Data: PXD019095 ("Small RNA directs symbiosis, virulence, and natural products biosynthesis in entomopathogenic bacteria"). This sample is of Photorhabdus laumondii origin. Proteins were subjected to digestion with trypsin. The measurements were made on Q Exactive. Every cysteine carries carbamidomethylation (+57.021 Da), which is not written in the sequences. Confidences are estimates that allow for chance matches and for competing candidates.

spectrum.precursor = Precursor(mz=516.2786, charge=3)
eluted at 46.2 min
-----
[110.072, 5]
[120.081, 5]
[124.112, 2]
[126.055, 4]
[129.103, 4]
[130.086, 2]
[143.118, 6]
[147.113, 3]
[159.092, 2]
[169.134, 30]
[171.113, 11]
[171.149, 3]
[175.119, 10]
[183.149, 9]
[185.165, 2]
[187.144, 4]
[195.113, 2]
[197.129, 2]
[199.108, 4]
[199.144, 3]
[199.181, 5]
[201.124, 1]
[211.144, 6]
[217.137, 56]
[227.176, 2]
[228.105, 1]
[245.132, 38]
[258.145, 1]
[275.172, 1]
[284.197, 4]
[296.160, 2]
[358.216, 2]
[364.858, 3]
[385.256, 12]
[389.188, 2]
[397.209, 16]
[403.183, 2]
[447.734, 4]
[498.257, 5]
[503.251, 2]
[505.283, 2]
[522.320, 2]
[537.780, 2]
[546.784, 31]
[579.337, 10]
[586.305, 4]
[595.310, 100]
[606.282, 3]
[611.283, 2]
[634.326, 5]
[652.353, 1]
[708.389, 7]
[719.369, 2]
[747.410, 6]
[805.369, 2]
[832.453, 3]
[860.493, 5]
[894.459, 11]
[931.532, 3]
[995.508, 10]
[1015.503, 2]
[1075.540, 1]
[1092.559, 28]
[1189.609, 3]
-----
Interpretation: IMLPPTWEGHPLR
Confidence: 99%
Calculated monoisotopic mass: 1545.8126 Da
Bonds covered: 9 of 12
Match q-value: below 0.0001
From protein: NADH-quinone oxidoreductase subunit C/D (nuoC, Q7N2I9)
Location: 158-170
Observed mass: 1545.814 Da
Labelled peaks:
imm. H: 110.072
imm. W: 159.092
PT-CO internal: 171.113
y1+: 175.119
LP-CO internal: 183.149
PP internal: 195.113
PT internal: 199.108
LP internal: 211.144
a2+: 217.137
b2+: 245.132
PPT internal: 296.160
b3+: 358.216
y3+: 385.256
y10+++: 397.209
y7++: 447.734
y8++: 498.257
y4+: 522.320
y9-H2O++: 537.780
y9++: 546.784
y5+: 579.337
y10-H2O++: 586.305
y10++: 595.310
PPTWE internal: 611.283
y7+: 894.459
y8+: 995.508
y9-NH3+: 1075.540
y9+: 1092.559
y10+: 1189.609